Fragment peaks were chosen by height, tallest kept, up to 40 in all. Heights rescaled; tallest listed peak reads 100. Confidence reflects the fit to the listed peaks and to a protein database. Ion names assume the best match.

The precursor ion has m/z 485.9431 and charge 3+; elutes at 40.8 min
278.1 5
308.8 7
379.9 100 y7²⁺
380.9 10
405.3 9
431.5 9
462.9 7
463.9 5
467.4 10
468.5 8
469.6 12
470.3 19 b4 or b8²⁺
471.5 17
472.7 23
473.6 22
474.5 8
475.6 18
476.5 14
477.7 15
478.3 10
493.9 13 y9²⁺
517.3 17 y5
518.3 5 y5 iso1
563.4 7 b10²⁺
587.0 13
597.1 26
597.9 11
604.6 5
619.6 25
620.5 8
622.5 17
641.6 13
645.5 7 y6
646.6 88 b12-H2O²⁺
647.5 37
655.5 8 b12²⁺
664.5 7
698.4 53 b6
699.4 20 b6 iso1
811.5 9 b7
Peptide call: RSPELDIKGELAK, 99%
Modified residues: none | Molecular formula: C63H110N18O21 | Error: -1.2 ppm | Matched intensity: 48% | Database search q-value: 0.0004 | Measured neutral mass: 1454.807 Da | Stretches of unproven order: R1-E4, L5-D6, G9-E10, L11-A12

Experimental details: Species listed for the study: Streptococcus agalactiae FSL S3-026 and Streptococcus dysgalactiae subsp. equisimilis SK1249. Proteolytic enzyme: trypsin. Fragments were measured at unit resolution, so match them within 0.5 m/z.